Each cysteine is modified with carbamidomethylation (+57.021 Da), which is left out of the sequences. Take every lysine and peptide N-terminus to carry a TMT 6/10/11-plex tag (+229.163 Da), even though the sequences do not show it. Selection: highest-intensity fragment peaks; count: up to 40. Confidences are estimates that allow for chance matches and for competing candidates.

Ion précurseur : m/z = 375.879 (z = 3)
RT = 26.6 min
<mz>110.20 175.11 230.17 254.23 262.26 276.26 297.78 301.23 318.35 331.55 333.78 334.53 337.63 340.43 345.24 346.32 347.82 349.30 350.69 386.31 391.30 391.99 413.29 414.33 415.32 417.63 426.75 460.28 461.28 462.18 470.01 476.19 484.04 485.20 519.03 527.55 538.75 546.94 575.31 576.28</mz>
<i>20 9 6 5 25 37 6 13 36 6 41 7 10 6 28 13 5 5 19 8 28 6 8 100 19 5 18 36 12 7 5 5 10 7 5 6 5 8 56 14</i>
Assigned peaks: 110.20 is imm(H), 175.11 is y1, 276.26 is b3++ or y7+++, 301.23 is b1, 333.78 is b4++, 345.24 is y3, 386.31 is a2, 391.30 is b5++, 413.29 is y7++, 414.33 is b2, 415.32 is b2 M+1, 426.75 is b6++, 460.28 is y4, 461.28 is y4 M+1, 476.19 is b7++, 575.31 is y5, 576.28 is y5 M+1
Peptide: ALHDDAVR - 99%
Modifications: only the fixed ones
Calculated monoisotopic mass: 1124.6141 Da
Matched intensity: 68%
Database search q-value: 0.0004
Organism: Pelagomonas calceolata
Neutral mass: 1124.615 Da

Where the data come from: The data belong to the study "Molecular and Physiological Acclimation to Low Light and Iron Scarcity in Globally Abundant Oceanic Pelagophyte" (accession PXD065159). Organism: Pelagomonas calceolata. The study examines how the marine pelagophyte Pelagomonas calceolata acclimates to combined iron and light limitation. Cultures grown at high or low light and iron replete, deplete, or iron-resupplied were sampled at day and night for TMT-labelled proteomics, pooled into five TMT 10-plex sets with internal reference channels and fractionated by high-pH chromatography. The digesting enzyme was trypsin. Peptides were fragmented with CID and the spectra were recorded on LTQ Orbitrap Velos. Fragment m/z values are accurate only to about 0.5.